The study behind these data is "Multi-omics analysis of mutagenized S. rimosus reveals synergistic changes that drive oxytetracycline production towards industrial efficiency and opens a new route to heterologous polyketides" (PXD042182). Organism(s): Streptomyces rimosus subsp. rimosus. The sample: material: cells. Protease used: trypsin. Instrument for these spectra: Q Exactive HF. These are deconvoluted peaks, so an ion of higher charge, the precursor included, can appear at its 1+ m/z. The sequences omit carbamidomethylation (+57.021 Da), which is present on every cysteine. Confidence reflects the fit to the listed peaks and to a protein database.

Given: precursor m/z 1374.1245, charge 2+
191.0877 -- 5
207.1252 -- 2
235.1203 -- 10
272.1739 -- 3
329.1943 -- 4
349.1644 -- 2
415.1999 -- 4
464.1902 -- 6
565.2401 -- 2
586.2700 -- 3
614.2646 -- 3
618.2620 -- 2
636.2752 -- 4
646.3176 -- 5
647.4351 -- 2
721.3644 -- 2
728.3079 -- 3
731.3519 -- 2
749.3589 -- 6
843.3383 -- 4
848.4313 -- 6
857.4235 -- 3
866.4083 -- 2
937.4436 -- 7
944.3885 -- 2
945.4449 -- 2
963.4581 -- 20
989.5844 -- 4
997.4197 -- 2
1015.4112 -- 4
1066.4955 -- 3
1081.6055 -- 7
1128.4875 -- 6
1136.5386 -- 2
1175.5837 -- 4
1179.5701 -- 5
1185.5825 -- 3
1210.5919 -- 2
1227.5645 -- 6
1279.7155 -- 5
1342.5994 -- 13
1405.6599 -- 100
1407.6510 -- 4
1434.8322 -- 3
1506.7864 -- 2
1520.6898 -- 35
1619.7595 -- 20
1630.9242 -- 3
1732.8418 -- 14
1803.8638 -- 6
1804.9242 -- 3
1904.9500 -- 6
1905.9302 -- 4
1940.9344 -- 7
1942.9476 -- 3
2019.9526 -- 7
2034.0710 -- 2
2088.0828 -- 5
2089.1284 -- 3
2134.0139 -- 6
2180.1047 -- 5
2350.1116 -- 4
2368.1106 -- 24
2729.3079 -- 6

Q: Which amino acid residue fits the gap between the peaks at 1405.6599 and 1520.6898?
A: The difference is 115.0299, which corresponds to aspartate (D), residue mass 115.0269.

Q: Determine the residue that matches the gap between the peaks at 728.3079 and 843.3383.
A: The two peaks differ by 115.0304; this matches aspartate (D), residue mass 115.0269.

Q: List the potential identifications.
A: YTDPHNDTALVDPEIEQYWMGPR
Confidence in the match: 99%

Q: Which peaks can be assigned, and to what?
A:
272.1739 y2
329.1943 y3
646.3176 y5
937.4436 y7
1066.4955 y8
1179.5701 y9
1405.6599 y11
1520.6898 y12
1619.7595 y13
1732.8418 y14
1803.8638 y15
1904.9500 y16
2019.9526 y17
2134.0139 y18
2368.1106 y20
614.2646 b5
728.3079 b6
843.3383 b7
944.3885 b8
1015.4112 b9
1128.4875 b10
1227.5645 b11
1342.5994 b12
2350.1116 y20-H2O
997.4197 b9-H2O
586.2700 a5
207.1252 int PH-CO
235.1203 int PH
349.1644 int PHN
464.1902 int DPHN
565.2401 int PHNDT
636.2752 int PHNDTA

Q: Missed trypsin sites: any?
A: No missed sites.

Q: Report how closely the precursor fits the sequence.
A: Calculation gives m/z 1374.1239, hence an error of +0.4 ppm.

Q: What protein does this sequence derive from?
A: Leucine--tRNA ligase (leuS, A0ABY3Z6D1), residues 620 to 642.

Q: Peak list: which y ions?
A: y2, y3, y5, y7, y8, y9, y11, y12, y13, y14, y15, y16, y17, y18 and y20.